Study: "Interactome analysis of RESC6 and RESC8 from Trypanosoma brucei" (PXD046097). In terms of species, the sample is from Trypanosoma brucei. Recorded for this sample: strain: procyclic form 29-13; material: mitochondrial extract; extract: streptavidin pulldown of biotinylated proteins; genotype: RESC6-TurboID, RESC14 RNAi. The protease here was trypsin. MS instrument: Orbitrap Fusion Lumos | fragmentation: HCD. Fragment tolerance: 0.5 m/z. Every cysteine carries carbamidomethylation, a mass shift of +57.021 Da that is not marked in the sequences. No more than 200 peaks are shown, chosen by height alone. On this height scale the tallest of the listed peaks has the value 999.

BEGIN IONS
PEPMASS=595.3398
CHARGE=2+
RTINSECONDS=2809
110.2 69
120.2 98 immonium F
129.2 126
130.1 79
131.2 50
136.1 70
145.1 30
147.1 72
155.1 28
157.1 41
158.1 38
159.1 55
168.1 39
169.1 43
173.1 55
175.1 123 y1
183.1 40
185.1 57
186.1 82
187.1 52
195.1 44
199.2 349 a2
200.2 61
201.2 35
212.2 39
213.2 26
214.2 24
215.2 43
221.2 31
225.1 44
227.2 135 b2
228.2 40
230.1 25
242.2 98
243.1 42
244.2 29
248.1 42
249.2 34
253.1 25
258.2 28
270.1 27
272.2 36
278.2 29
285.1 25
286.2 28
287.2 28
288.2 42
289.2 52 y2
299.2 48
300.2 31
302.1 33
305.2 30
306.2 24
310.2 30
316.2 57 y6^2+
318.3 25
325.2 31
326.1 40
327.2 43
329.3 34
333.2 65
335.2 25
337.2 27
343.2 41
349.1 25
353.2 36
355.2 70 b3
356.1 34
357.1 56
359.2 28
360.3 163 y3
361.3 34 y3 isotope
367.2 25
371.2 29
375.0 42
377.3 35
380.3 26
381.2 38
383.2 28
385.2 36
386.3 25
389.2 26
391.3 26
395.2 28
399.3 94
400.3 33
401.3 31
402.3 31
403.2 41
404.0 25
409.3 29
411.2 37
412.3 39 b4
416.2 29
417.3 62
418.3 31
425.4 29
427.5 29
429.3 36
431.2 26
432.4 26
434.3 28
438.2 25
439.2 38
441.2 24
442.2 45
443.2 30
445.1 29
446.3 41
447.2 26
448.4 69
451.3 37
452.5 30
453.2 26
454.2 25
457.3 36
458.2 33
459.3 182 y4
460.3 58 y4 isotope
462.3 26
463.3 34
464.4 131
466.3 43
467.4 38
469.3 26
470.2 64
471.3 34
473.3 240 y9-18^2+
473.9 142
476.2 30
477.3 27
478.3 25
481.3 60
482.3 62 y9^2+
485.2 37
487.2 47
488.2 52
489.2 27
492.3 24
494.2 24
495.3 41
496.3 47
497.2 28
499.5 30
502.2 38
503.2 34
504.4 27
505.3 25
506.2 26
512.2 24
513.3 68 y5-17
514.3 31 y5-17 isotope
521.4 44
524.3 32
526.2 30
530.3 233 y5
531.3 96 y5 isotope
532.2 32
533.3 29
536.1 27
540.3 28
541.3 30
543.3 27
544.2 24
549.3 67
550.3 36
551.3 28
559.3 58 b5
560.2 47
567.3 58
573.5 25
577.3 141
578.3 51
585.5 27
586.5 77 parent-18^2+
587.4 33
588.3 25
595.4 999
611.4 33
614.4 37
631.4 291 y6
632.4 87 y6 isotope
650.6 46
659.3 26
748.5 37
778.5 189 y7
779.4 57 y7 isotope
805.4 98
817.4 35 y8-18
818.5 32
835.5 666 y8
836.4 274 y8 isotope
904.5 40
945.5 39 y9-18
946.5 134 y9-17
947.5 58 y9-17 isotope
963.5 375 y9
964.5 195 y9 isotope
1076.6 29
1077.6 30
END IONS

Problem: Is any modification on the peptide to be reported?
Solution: Negative.

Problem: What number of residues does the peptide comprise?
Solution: It has 11 residues.

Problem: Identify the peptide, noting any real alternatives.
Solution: LLQGFTAVANR [99%]

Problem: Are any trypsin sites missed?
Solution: None were missed.

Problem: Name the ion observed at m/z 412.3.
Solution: The signal at m/z 412.3 corresponds to b4, namely the first 4 residues (LLQG), charge 1+.